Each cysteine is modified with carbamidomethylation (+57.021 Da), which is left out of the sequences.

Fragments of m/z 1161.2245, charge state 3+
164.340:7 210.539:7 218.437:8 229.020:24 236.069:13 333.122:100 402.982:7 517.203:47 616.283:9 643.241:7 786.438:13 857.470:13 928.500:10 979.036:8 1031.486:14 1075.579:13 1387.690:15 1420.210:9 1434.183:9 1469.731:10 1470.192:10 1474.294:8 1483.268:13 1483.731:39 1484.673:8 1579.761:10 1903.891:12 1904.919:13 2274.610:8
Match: KLASGETVAAFCLTEPSSGSDAASIRTSAVPSPCG
Chance of being right: 0.90
PTMs: only the fixed ones | Elemental formula: C145H237N41O54S2 | Calculated monoisotopic mass: 3480.6501 Da | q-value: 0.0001 | Source protein: Very long-chain specific acyl-CoA dehydrogenase, mitochondrial (ACADVL, P49748) | Residues: 204-238 | Species: Homo sapiens | Order not fixed by the main ion series: K1-V8, C12-E15, P16-I25, R26-A29, P31-S32, C34-G35
Fragment matches:
y3	333.122
y5	517.203
y10	1031.486
b8	786.438
b11	1075.579
y2	236.069
b9	857.470
y20	1903.891
b10	928.500
y6	616.283

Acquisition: Sample from Homo sapiens. The sample: material: frontal cortex; clinical group: Alzheimer's disease. Digest: Lys-N. Data were collected with HCD fragmentation on Orbitrap Eclipse.